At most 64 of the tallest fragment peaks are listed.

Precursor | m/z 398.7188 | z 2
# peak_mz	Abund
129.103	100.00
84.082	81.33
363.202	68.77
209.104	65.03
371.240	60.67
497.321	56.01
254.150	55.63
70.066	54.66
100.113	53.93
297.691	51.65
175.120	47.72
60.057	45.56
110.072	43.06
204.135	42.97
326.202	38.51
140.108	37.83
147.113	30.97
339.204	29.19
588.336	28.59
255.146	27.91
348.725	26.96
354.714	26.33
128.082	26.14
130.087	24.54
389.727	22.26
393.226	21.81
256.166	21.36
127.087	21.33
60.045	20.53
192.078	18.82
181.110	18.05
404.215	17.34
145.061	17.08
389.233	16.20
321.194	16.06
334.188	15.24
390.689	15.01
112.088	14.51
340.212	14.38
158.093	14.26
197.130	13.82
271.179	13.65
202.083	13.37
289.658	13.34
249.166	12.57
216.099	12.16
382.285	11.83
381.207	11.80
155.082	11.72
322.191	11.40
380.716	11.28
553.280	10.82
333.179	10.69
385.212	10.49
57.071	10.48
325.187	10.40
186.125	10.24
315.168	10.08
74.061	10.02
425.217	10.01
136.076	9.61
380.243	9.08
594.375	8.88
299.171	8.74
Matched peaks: y1 +K 147.113; y2 +G 204.135; y3 +E 333.179; y4 +A 404.215; y5 +K(prop) 588.336; y6²⁺ +H 363.202; b2 +AH 209.104; b3 +K(prop) 393.226; y1-H2O 129.103; y1-NH3 130.087; y2-H2O 186.125; y3-H2O 315.168; a2 181.110; K(prop)AE internal 385.212; imm K-NH3 84.082; imm H 110.072
Candidates:
* AHK(prop)AEGK, probability 90%
PTMs: propionylation on K3 | Calculated mass: 795.4239 Da | Error: -1.1 ppm | Share of listed intensity explained: 35% | Bond coverage: 6 of 6 | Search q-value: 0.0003 | Source protein: Peroxiredoxin-5, mitochondrial (PRDX5, P30044) | Location: 140-146 | Neutral mass: 795.423 Da | Stretches of unproven order: none

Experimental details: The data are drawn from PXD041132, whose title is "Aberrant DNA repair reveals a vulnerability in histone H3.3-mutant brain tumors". The sample material stems from Homo sapiens. Sample details: strain: U2OS; material: cells (histone gel bands from total extract). Proteolysis was carried out with trypsin. Instrument = Q Exactive HF; fragmentation = HCD.